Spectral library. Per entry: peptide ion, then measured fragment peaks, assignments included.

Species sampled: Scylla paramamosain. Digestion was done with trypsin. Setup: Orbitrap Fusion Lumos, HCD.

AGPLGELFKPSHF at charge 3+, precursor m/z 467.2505
[101.071, 13] = a2
[102.055, 6] = imm(E)
[110.071, 68] = imm(H)
[120.081, 53] = imm(F)
[127.087, 40] = int(GP-CO)
[129.066, 17] = b2
[129.102, 62]
[136.076, 7]
[141.066, 6]
[155.081, 28] = int(GP)
[156.077, 7]
[159.076, 10] = int(GE-CO)
[159.092, 9]
[166.086, 12] = y1
[171.113, 15] = int(LG)
[175.119, 6]
[178.304, 9]
[183.149, 63] = int(PL-CO)
[187.071, 20] = int(GE)
[199.181, 7]
[211.144, 17] = int(PL)
[215.139, 6] = int(EL-CO)
[225.098, 12] = int(SH)
[226.119, 7] = b3
[233.165, 8]
[243.134, 6] = int(EL)
[268.166, 17] = int(GPL)
[272.161, 6]
[276.171, 17] = int(FK)
[285.135, 7] = y2-H2O
[292.141, 9]
[296.151, 7]
[300.155, 54] = int(LGE)
[303.145, 58] = y2
[304.139, 13] = int(PSH-H2O)
[322.151, 17] = int(PSH)
[340.161, 11]
[351.202, 6]
[369.213, 7]
[370.151, 10]
[390.177, 20] = y3
[397.208, 26] = int(PLGE)
[400.162, 8]
[413.240, 6] = int(LGEL)
[434.737, 6]
[438.242, 9] = y7++
[447.224, 8] = int(GELF)
[450.246, 9] = int(KPSH)
[469.219, 14] = y4-H2O
[482.297, 8]
[487.230, 100] = y4
[510.292, 8] = int(PLGEL)
[531.274, 14] = y9++
[569.319, 8]
[587.816, 8] = y10++
[597.314, 14] = y5-H2O
[615.324, 41] = y5
[710.397, 6]
[759.403, 5]
[762.393, 29] = y6
[868.467, 7]
[875.476, 16] = y7
[896.462, 9]
[1061.542, 16] = y9
Conf.: very high